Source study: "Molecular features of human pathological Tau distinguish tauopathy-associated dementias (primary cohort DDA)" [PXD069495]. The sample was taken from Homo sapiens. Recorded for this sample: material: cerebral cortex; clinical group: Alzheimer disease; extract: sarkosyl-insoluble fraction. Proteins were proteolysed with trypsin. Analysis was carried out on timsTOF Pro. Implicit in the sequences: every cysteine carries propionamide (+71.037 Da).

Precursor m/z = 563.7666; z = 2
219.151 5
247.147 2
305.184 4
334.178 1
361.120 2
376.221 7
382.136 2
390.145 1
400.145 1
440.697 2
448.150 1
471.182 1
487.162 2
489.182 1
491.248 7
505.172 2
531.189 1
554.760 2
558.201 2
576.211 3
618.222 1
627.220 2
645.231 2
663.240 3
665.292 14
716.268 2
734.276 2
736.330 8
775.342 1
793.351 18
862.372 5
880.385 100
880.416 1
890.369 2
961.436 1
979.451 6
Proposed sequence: FVSGACDASAK
Match confidence: 99%
Elemental formula: C47H75N13O17S
Monoisotopic mass: 1125.5125 Da
Error: +5.5 ppm
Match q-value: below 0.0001
Measured neutral mass: 1125.519 Da
Explained peaks:
- 880.385: y9
- 793.351: y8
- 665.292: y6
- 736.330: y7
- 491.248: y5
- 376.221: y4
- 979.451: y10
- 219.151: a2
- 862.372: y9-18
- 305.184: y3
- 361.120: int ACD
- 440.697: y9(2+)
- 247.147: b2
- 554.760: precursor-18(2+)
- 775.342: y8-18
- 334.178: b3
- 961.436: y10-18
- 448.150: int CDAS
- 390.145: int SGAC